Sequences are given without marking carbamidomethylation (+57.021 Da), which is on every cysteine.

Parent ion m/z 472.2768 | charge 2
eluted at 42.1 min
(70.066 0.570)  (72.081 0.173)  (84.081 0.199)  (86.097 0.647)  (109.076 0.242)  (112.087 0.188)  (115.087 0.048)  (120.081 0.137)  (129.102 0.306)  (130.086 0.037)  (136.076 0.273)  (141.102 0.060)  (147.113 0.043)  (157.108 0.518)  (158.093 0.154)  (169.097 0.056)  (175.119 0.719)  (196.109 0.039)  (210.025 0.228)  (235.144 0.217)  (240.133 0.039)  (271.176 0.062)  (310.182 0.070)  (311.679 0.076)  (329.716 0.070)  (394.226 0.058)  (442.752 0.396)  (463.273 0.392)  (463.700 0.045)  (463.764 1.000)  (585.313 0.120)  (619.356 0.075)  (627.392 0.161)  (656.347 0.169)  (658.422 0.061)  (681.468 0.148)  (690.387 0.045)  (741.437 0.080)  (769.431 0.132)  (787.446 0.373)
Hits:
- RPAPYALR - 0.99
Chemical formula: C43H70N14O10; Precursor error: -0.9 ppm; Matched intensity: 68%; Cleavages seen: 6 of 7; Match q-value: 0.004; Precursor neutral mass: 942.539 Da; Peptide ends: one end was not made by the enzyme; Order taken from the database: P4-Y5
Peaks accounted for: 175.119 = y1; 619.356 = y5; 310.182 = y5 2+; 690.387 = y6; 787.446 = y7; 394.226 = y7 2+; 585.313 = b5; 656.347 = b6; 769.431 = b7; 157.108 = y1-H2O; 158.093 = y1-NH3; 271.176 = y2-NH3; 741.437 = a7; 463.273 = precursor-H2O 2+; 463.764 = precursor-NH3 2+; 141.102 = internal PA-CO; 169.097 = internal PA; 70.066 = P immonium; 86.097 = L/I immonium; 112.087 = R-NH3 immonium; 136.076 = Y immonium

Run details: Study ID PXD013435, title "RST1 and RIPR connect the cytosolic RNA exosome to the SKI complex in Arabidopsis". The sample analysed here came from Arabidopsis thaliana. Sample conditions: strain: Col-0; material: flower buds. Peptides were produced with trypsin as the protease. Mass spectrometer: Q Exactive.